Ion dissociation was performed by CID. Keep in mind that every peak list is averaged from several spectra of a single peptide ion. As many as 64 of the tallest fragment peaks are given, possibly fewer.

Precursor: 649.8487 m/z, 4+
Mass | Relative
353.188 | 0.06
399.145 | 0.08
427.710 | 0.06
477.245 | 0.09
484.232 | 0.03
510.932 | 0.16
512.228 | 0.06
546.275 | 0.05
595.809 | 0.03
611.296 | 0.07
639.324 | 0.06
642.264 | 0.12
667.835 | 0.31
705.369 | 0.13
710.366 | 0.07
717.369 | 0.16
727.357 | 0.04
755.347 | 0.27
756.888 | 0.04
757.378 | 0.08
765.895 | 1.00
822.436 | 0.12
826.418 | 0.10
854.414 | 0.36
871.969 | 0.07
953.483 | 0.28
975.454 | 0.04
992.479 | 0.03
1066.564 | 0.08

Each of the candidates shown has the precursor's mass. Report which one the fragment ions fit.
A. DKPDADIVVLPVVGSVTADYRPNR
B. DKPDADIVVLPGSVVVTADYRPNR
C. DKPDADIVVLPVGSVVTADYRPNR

Candidate C, DKPDADIVVLPVGSVVTADYRPNR. b and y ions matched: 17 for A, 17 for B and 19 for C.

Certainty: secure, 99%
Assignments: y_5 (705.369) | y_5++ (353.188) | y_8 (992.479) | y_9++ (546.275) | y_10++ (595.809) | y_11++ (639.324) | y_12++ (667.835) | y_13++ (717.369) | y_14++ (765.895) | y_14+++ (510.932) | y_15++ (822.436) | y_16++ (871.969) | b_6 (642.264) | b_7 (755.347) | b_8 (854.414) | b_8++ (427.710) | b_9 (953.483) | b_9++ (477.245) | b_10 (1066.564) | y_8-NH3 (975.454) | y_14-H2O++ (756.888) | y_14-NH3++ (757.378) | a_7 (727.357) | a_8 (826.418) | internal-PDAD (399.145) | internal-PDADI (512.228) | internal-PDADIV (611.296)